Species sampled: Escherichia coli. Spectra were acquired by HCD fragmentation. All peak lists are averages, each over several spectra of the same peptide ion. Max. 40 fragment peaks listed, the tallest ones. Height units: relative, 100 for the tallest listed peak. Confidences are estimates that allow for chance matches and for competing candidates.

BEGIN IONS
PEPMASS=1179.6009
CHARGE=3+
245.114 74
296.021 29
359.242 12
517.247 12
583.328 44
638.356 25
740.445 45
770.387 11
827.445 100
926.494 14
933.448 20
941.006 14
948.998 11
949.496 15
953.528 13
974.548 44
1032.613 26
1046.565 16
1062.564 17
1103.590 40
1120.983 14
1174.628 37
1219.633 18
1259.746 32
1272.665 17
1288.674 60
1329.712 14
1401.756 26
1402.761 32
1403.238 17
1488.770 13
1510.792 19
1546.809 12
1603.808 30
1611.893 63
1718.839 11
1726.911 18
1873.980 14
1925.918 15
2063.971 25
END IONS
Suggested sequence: LSMNASEFIYGSLHLFDPIINAEFSPQGVALR
Conf.: fairly high, 90%
Next best: n/a
Mods: none
Chemical formula: C162H246N40O47S
Monoisotopic mass: 3535.7810 Da
Bonds covered: 14 of 31
Assignments: 359.242 y3 | 517.247 b5 | 638.356 int. PIINAE | 740.445 y7 | 974.548 y9 | 1062.564 y19²⁺ | 1103.590 y10 | 1174.628 y11 | 1272.665 y23²⁺ | 1288.674 y12 | 1401.756 y13 | 1402.761 y25²⁺ | 1510.792 y27²⁺ | 1611.893 y15 | 1726.911 y16 | 1873.980 y17 | 1925.918 b17